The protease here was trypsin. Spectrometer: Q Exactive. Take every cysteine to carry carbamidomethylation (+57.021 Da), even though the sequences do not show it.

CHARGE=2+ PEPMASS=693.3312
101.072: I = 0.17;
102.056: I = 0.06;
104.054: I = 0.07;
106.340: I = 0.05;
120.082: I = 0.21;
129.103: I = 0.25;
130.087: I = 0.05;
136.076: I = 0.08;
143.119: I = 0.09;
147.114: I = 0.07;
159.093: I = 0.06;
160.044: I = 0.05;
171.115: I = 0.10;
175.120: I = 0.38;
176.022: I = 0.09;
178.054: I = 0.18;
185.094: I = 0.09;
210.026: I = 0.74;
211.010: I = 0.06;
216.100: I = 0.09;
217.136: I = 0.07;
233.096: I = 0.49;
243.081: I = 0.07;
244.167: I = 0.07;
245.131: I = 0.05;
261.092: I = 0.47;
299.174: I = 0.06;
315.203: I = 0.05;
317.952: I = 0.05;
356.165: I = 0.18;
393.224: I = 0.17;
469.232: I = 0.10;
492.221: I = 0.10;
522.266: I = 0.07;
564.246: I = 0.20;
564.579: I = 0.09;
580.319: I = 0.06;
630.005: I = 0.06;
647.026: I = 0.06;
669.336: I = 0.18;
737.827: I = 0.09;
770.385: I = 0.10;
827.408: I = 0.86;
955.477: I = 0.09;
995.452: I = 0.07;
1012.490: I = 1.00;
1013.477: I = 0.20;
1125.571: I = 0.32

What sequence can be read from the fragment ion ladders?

The precursor sits at m/z 693.3312 with charge 2+, so the neutral mass is 1384.648 Da.

y ions in order from the C-terminus, measured from water plus a proton (19.018):
y1 175.120: +156.102 = R
y3 393.224: +218.104 = a gap consistent with A + F
y4 522.266: +129.042 = E
y5 669.336: +147.070 = F
y6 770.385: +101.049 = T
y7 827.408: +57.023 = G
y8 955.477: +128.069 = Q
y9 1012.490: +57.013 = G
y10 1125.571: +113.081 = L/I
Last y ion to MH+: 260.08 = a gap consistent with E + M

These steps get as far as [260.08 Da]LGQGTFE[218.104 Da]R, leaving the gaps open. I and L are not distinguished.

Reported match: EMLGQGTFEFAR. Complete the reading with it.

- EM: calculated 260.083, observed 260.08
- FA: calculated 218.106, observed 218.104
Peptide mass: 1384.645 Da (calculated).

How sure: 0.99
Marked peaks: 1012.490 (y9) | 827.408 (y7) | 233.096 (a2) | 261.092 (b2) | 175.120 (y1) | 1125.571 (y10) | 120.082 (imm. F) | 669.336 (y5) | 356.165 (b3-H2O) | 393.224 (y3) | 101.072 (imm. Q) | 171.115 (internal LG) | 469.232 (y8-H2O^2+) | 770.385 (y6) | 143.119 (internal LG-CO) | 955.477 (y8) | 104.054 (imm. M) | 995.452 (y9-NH3) | 217.136 (internal ML-CO) | 243.081 (b2-H2O) | 522.266 (y4) | 102.056 (a1) | 299.174 (internal LGQ) | 245.131 (internal ML)